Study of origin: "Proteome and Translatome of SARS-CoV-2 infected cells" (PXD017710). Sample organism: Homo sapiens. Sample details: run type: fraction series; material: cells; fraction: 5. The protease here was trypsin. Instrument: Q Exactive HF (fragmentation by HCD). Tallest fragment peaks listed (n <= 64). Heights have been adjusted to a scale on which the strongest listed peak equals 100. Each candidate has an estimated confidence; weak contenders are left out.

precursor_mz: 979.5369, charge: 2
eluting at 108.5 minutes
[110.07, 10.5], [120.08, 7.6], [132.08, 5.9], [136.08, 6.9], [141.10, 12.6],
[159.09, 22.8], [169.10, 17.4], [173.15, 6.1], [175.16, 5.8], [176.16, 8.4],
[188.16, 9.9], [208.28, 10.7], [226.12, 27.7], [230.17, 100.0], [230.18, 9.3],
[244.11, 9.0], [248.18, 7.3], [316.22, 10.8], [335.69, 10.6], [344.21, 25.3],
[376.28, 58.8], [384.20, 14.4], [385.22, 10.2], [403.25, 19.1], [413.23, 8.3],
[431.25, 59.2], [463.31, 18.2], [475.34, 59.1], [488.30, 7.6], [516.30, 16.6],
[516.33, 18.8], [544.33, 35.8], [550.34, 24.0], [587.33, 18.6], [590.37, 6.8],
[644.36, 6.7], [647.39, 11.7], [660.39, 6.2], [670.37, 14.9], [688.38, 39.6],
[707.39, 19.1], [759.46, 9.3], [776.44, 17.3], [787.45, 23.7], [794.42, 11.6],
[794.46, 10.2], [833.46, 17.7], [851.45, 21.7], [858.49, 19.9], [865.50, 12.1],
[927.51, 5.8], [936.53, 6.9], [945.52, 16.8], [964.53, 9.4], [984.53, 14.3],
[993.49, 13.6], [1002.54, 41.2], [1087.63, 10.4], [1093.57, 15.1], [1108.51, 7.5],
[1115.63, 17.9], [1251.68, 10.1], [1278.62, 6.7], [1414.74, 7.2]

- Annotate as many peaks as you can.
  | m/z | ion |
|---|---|
| 376.28 | y1+ +K[+229.1629] |
| 475.34 | y2+ +V |
| 590.37 | y3+ +D |
| 647.39 | y4+ +G |
| 794.46 | y5+ +F |
| 865.50 | y6+ +A |
| 1251.68 | y10+ |
| 1414.74 | y11+ +Y |
| 344.21 | b1+ +[+229.1629]-N |
| 431.25 | b2+ +S |
| 544.33 | b3+ +I |
| 707.39 | b4+ +Y |
| 794.42 | b5+ +S |
| 851.45 | b6+ +G |
| 964.53 | b7+ +L |
| 1093.57 | b8+ +E |
| 413.23 | b2-H2O+ |
| 316.22 | a1+ |
| 403.25 | a2+ |
| 516.33 | a3+ |
| 936.53 | a7+ |
| 120.08 | immonium F |
| 136.08 | immonium Y |
| 230.17 | cleaved tag |

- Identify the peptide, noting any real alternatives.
  [+229.1629]-NSIYSGLEAFGDVK[+229.1629]
Probability correct: 0.99

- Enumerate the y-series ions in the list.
  y1, y2, y3, y4, y5, y6, y10 and y11.